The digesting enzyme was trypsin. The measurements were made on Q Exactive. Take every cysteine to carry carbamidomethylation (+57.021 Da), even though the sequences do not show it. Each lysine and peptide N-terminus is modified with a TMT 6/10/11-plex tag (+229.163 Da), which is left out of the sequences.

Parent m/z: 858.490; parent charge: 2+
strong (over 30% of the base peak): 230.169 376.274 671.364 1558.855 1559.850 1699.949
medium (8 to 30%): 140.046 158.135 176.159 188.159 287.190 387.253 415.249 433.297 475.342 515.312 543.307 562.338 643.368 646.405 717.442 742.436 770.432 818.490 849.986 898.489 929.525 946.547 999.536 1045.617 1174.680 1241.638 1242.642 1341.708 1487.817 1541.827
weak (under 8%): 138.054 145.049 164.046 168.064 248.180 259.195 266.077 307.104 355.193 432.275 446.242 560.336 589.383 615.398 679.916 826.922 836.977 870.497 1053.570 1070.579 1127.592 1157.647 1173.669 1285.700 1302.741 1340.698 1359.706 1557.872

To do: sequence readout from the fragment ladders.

The precursor ion at m/z 858.490 carries charge 2+, so its neutral mass is 1714.965 Da.

y ladder from the C-terminus, baseline water + proton = 19.018:
y1 376.274: +357.256 = K(+229.16)
y2 475.342: +99.068 = V
y3 589.383: +114.041 = N
y4 646.405: +57.022 = G
y5 717.442: +71.037 = A
y6 818.490: +101.048 = T
y7 946.547: +128.057 = Q
y8 1045.617: +99.070 = V
y9 1173.669: +128.052 = Q
From: last y ion; to: whole peptide (MH+); difference: 542.30 = residues left unassigned

b series, reading in from the N-terminus, initial value a proton (1.007):
b1 287.190: +286.183 = G with the terminal +229.16
b2 415.249: +128.059 = Q
b3 543.307: +128.058 = Q
b4 671.364: +128.057 = Q
b5 770.432: +99.068 = V
b6 898.489: +128.057 = Q
b7 999.536: +101.047 = T
b8 1070.579: +71.043 = A
b9 1127.592: +57.013 = G
b10 1241.638: +114.046 = N
b11 1340.698: +99.060 = V
MH+ minus water minus the last b ion: 357.26 = K(+229.16)

The sequence assigned to this spectrum is GQQQVQTAGNVK, and its computed mass is 1714.973 Da.

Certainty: very strong
Identified fragments: 230.169 (whole tag), 259.195 (a1), 287.190 (b1), 376.274 (y1), 387.253 (a2), 415.249 (b2), 475.342 (y2), 515.312 (a3), 543.307 (b3), 589.383 (y3), 643.368 (a4), 646.405 (y4), 671.364 (b4), 717.442 (y5), 742.436 (a5), 770.432 (b5), 818.490 (y6), 870.497 (a6), 898.489 (b6), 929.525 (y7-NH3), 946.547 (y7), 999.536 (b7), 1045.617 (y8), 1070.579 (b8), 1127.592 (b9), 1173.669 (y9), 1241.638 (b10), 1340.698 (b11)